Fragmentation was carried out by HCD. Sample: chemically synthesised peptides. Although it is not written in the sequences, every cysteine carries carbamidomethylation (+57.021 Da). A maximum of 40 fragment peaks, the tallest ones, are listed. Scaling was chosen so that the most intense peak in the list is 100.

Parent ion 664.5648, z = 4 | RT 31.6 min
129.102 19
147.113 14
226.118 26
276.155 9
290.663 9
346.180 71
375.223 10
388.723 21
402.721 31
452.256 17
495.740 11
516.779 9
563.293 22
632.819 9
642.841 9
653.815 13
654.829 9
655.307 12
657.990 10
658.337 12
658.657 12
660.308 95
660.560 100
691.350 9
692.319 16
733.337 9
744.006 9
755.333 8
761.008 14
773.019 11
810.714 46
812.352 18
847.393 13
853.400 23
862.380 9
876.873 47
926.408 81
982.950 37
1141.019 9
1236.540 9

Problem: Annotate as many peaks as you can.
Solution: y1-H2O = 129.102 | y1 = 147.113 | b2 = 226.118 | y2 = 276.155 | b6++ = 346.180 | y3 = 375.223 | b7++ = 402.721 | b8++ = 452.256 | y8++ = 495.740 | b9++ = 516.779 | b5 = 563.293 | b11++ = 653.815 | precursor-NH3++++ = 660.308 | precursor-NH3++++ M+1 = 660.560 | b6 = 691.350 | y6 = 733.337 | y18+++ = 744.006 | y12++ = 755.333 | b19+++ = 761.008 | y19+++ = 773.019 | y20+++ = 810.714 | y13++ = 812.352 | y21+++ = 853.400 | y7 = 862.380 | y14++ = 876.873 | y15++ = 926.408 | y16++ = 982.950 | b19++ = 1141.019 | y10 = 1236.540

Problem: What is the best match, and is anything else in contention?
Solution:
1. PQISHQIVENCIMDKEENDVEK - very strong, 99%

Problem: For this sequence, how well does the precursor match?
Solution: The calculated value is m/z 664.5652, and the resulting error is -0.6 ppm.